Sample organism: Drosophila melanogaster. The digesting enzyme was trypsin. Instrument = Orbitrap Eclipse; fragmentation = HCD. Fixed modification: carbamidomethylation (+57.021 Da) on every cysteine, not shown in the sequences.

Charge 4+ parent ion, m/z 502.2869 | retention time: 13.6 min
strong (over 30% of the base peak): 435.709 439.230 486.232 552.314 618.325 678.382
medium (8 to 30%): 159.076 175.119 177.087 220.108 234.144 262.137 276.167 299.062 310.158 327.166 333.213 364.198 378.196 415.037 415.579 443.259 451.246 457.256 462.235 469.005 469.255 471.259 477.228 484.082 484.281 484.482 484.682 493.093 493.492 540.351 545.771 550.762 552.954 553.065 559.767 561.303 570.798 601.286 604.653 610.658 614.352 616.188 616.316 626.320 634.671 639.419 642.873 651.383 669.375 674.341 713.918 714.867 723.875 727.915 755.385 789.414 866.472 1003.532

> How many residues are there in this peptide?
17 residues in total.

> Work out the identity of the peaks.
439.23 = y3, 552.31 = y4, 678.38 = b12++, 639.42 = b6, 866.47 = y7, 651.38 = y5, 626.32 = y10-NH3++, 175.12 = y1, 1003.53 = y8, 540.35 = b5, 669.38 = b12-H2O++, 727.92 = b13++, 614.35 = b11++, 276.17 = y2, 789.41 = y13-NH3++, 570.80 = y9++

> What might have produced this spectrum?
GLIKQVVQHHSQVIYTR
Estimated probability: 0.99

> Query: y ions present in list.
y1, y2, y3, y4, y5, y7, y8 and y9.

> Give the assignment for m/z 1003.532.
It is y8 at m/z 1003.532: the last 8 residues (HSQVIYTR), charge 1+.